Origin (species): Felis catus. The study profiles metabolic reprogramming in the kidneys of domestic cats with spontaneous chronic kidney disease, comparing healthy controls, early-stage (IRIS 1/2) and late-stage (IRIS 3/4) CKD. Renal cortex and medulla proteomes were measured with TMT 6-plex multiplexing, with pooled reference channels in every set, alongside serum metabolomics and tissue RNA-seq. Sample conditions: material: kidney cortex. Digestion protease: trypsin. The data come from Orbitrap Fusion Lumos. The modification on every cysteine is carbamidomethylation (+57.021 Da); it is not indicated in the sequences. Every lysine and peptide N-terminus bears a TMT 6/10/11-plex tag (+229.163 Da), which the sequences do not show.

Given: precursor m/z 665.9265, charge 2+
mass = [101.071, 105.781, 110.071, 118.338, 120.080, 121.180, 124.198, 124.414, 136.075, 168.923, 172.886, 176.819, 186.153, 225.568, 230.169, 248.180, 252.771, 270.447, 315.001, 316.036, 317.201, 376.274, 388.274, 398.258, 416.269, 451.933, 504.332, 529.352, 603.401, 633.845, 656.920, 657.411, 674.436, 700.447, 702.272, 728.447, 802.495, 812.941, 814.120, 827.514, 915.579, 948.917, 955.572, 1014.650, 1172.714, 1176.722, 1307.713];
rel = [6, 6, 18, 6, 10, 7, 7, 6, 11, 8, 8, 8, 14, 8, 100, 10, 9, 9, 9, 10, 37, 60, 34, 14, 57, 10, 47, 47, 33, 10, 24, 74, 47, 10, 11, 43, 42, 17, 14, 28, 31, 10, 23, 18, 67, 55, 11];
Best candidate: SVIQAVQK
Confidence: low
Competing matches: SVLQAVQK - low
Precursor neutral mass: 1329.838 Da
Fragment assignments, assuming the first: 101.071 (Q immonium); 230.169 (tag ion); 317.201 (b1+); 376.274 (y1+); 388.274 (a2+); 398.258 (b2-H2O+); 416.269 (b2+); 504.332 (y2+); 529.352 (b3+); 603.401 (y3+); 656.920 (prec-H2O++); 657.411 (b4+); 674.436 (y4+); 728.447 (b5+); 802.495 (y5+); 827.514 (b6+); 915.579 (y6+); 955.572 (b7+); 1014.650 (y7+)